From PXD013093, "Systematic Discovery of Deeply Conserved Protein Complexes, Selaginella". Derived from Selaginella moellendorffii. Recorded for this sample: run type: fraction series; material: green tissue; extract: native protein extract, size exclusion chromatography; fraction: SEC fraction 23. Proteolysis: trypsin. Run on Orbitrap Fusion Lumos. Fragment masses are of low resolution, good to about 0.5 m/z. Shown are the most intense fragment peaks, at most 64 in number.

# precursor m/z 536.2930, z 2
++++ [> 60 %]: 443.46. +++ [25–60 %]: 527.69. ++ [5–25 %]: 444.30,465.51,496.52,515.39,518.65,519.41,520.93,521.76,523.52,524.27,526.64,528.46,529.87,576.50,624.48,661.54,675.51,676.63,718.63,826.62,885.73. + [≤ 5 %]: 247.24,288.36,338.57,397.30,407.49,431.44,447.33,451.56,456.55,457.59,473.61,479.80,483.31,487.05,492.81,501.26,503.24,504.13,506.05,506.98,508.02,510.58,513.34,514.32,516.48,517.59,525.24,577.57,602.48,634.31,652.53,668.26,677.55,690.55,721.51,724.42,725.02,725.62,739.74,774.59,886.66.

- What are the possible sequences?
  1. VSPLVNESAR, 0.90

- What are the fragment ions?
  y(8)²⁺: 443.46
b(5): 496.52
precursor-H2O²⁺: 527.69
y(5): 576.50
y(5)+i: 577.57
y(6): 675.51
y(6)+i: 676.63
b(7)-H2O: 721.51
b(8): 826.62
y(8): 885.73
y(8)+i: 886.66

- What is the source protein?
  Xaa-Pro aminopeptidase P (SELMODRAFT_445942, D8SMI4), residues 640 to 649 (other genes whose proteins hold it: 3).

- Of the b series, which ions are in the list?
  b5 and b8.

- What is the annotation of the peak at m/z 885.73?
  The ion at m/z 885.73 is y(8), corresponding to the last 8 residues (PLVNESAR), charge 1+.

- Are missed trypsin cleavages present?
  It has none.